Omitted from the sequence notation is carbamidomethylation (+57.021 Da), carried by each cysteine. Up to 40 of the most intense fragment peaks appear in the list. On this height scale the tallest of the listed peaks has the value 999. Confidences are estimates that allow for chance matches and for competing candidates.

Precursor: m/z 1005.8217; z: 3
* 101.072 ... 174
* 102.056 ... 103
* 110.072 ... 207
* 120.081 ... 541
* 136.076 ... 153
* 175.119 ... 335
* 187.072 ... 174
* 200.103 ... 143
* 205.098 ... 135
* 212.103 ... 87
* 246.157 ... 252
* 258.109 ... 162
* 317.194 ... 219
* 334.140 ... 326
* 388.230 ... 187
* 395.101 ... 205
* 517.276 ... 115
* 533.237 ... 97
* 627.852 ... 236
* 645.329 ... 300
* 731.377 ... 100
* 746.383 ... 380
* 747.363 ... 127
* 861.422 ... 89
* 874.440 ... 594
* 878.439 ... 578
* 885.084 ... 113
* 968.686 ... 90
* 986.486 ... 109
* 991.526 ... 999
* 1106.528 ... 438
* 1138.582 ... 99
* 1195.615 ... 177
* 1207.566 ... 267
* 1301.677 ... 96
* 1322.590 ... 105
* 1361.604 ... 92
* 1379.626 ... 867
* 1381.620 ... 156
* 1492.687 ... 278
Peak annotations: 101.072 is immonium Q, 102.056 is immonium E, 120.081 is immonium F, 175.119 is y1, 187.072 is internal-GE, 200.103 is internal-AQ, 205.098 is internal-FG, 246.157 is y2, 258.109 is internal-QE, 317.194 is y3, 334.140 is internal-FGE, 388.230 is y4, 517.276 is y5, 645.329 is y6, 746.383 is y7, 861.422 is b8-NH3, 874.440 is y8, 878.439 is b8, 991.526 is b9, 1106.528 is y10, 1138.582 is b10, 1195.615 is b11, 1207.566 is y11, 1322.590 is y12, 1361.604 is y13-H2O, 1379.626 is y13, 1492.687 is y14
Putative peptide: FPGTNTFLIFGEAQLGDTTMQTQEAAAR
Conf.: confident
PTMs: none | Molecular formula: C132H203N35O44S | Theoretical neutral mass: 3014.4444 Da | Matched intensity: 82% | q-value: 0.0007 | Protein match: Nascent polypeptide associated complex subunit, putative (Tb09.211.0120, Q38EE8) | Protein positions: 72-99 | Protein's organism: Trypanosoma brucei | Order not shown by the fragments: F1-L8, E12-Q14, T19-M20

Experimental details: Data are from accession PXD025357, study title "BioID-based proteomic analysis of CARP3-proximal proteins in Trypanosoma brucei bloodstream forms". The biological material was derived from Trypanosoma brucei. The sample: material: cells; time: bloodstream form. enzyme=trypsin. What were the spectra measured on? Q Exactive. Processing: isotope clusters collapsed and converted to charge 1; other peaks left as measured.